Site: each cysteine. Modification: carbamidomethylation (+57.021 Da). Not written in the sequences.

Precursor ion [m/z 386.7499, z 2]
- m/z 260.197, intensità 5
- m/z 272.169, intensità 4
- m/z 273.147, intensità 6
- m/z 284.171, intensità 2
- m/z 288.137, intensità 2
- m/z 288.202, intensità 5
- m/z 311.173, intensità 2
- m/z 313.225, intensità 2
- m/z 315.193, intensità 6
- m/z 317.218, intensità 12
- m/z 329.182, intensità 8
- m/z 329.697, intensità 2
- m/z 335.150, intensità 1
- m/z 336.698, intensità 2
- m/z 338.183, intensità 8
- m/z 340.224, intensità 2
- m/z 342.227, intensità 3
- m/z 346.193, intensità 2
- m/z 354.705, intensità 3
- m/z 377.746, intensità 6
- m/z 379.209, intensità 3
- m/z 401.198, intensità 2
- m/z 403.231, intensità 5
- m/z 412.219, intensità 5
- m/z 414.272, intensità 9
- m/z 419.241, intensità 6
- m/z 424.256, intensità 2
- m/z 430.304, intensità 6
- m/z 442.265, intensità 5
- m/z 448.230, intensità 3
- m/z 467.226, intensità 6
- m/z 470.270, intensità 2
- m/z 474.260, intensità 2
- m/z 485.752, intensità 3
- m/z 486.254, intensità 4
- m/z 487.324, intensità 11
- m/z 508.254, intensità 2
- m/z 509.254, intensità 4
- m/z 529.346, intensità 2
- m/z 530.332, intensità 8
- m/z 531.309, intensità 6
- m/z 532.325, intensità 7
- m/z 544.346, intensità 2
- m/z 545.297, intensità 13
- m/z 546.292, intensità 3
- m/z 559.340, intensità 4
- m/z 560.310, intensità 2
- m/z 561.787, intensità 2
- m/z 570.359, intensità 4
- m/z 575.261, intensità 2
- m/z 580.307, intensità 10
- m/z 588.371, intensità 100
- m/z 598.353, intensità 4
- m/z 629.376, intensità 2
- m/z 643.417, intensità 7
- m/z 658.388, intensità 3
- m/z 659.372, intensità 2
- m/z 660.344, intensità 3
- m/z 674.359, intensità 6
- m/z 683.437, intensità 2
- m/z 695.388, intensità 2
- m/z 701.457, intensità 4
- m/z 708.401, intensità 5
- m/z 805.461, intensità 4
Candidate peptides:
- AITGLGLK | 99%
Modifications: none
Formula: C35H65N9O10
Monoisotopic mass: 771.4854 Da
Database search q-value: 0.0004
Species: Myxococcus xanthus
Fragment annotation: 260.197 [y2], 317.218 [y3], 329.182 [int(TGLG)], 342.227 [y7-H2O^2], 377.746 [precursor-H2O^2], 430.304 [y4], 487.324 [y5], 570.359 [y6-H2O], 588.371 [y6], 701.457 [y7]

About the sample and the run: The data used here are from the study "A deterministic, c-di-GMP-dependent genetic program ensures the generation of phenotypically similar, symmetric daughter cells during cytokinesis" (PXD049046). Origin (species): Myxococcus xanthus. Recorded for this sample: material: cells; treatment: biotin 100 µM and cephalexin 35 µg/ml; time: 4 h; medium: 1% CTT liquid medium; extract: streptavidin enrichment of biotinylated proteins, on-bead tryptic digest. Proteins were proteolysed with trypsin. How were the spectra acquired? On Orbitrap Exploris 480, using HCD.